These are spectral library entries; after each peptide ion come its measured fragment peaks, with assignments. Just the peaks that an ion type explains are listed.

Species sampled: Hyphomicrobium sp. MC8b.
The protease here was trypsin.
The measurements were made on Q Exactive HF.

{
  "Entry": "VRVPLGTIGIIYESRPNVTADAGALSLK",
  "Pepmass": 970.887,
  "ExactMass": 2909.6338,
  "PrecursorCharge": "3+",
  "mz": [201.123, 212.105, 239.150, 242.186, 244.091, 256.177, 260.196, 311.170, 347.229, 355.241, 460.314, 503.824, 588.375, 598.282, 659.406, 750.407, 827.988, 893.551, 964.870, 1006.641, 1033.578, 1034.088, 1069.116, 1091.729, 1118.129, 1119.726, 1126.630, 1190.660, 1226.174, 1256.671, 1282.712, 1317.231, 1317.731, 1326.224, 1411.837, 1637.914],
  "abundance": [5, 4, 26, 4, 5, 13, 33, 11, 43, 10, 16, 11, 5, 5, 29, 13, 28, 19, 12, 25, 5, 12, 6, 5, 4, 11, 100, 42, 64, 18, 23, 22, 48, 17, 26, 5],
  "ann": ["internal VT", "internal PN", "b2-NH3", "y2-H2O", "internal DAG", "b2", "y2", "internal PNV", "y3", "b3", "y4", "b10++", "y6", "internal PNVTAD", "y7", "y15++", "b15++", "b9", "p-H2O+++", "b10", "b19++", "b19++ isotope", "b20++", "a11", "b21-NH3++", "b11", "b21++", "b23++", "b24++", "y13", "b25++", "b26-H2O++", "b26-NH3++", "b26++", "b13", "b15-NH3"]
}
Posterior probability: 99%

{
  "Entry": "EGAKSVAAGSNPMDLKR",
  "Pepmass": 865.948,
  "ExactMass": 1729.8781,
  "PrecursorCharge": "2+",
  "mz": [175.119, 187.070, 200.139, 416.299, 455.227, 473.234, 759.419, 873.463, 960.493, 1017.519, 1088.559, 1159.585, 1258.659, 1327.667, 1345.692],
  "abundance": [38, 9, 22, 46, 8, 11, 20, 8, 9, 64, 80, 100, 52, 7, 67],
  "ann": ["y1", "b2", "internal AK", "y3", "b5-H2O", "b5", "y6", "y7", "y8", "y9", "y10", "y11", "y12", "y13-H2O", "y13"]
}
Posterior probability: 99%

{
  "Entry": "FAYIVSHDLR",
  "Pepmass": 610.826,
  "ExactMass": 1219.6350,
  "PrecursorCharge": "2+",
  "mz": [86.097, 110.071, 120.081, 136.076, 175.119, 191.117, 219.113, 249.160, 277.155, 288.203, 314.165, 340.126, 382.175, 540.288, 627.319, 726.390, 839.476, 1002.536],
  "abundance": [40, 24, 89, 100, 40, 34, 40, 28, 8, 82, 5, 4, 19, 6, 45, 63, 27, 19],
  "ann": ["immonium L/I", "immonium H", "immonium F", "immonium Y", "y1", "a2", "b2", "internal YI-CO", "internal YI", "y2", "y5++", "internal SHD", "b3", "y4", "y5", "y6", "y7", "y8"]
}
Posterior probability: 99%

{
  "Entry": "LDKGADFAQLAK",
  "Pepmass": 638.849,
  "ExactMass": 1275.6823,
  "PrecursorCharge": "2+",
  "mz": [101.072, 120.081, 129.102, 130.087, 147.113, 200.104, 201.123, 218.150, 229.118, 244.092, 244.129, 263.103, 331.233, 334.138, 347.173, 372.187, 442.267, 459.292, 462.197, 516.283, 524.793, 530.331, 582.303, 677.400, 792.422, 863.456, 920.476, 946.464, 1048.576, 1163.605],
  "abundance": [7, 7, 100, 13, 22, 3, 4, 22, 3, 3, 15, 3, 12, 4, 4, 3, 3, 3, 8, 3, 10, 4, 3, 13, 11, 10, 29, 4, 2, 3],
  "ann": ["immonium Q", "immonium F", "y1-H2O", "y1-NH3", "y1", "internal AQ", "a2", "y2", "b2", "internal GAD", "internal DK", "internal DF", "y3", "internal ADF", "internal FAQ", "internal DKGA", "y4-NH3", "y4", "internal DFAQ", "y10-NH3++", "y10++", "y5", "y11++", "y6", "y7", "y8", "y9", "b9", "y10", "y11"]
}
Posterior probability: 99%

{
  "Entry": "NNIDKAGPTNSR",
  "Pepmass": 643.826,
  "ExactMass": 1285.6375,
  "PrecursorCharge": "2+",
  "mz": [175.118, 200.140, 201.098, 212.067, 229.093, 244.128, 262.150, 325.150, 342.178, 343.160, 440.177, 574.293, 631.314, 635.309, 639.302, 702.353, 830.442, 945.473, 1058.547],
  "abundance": [21, 6, 9, 48, 91, 7, 6, 15, 8, 6, 5, 25, 100, 6, 5, 97, 49, 68, 7],
  "ann": ["y1", "internal KA", "a2", "b2-NH3", "b2", "internal DK", "y2", "b3-NH3", "b3", "internal NID", "b4-NH3", "y5", "y6", "p-NH3++", "b6-NH3", "y7", "y8", "y9", "y10"]
}
Posterior probability: 99%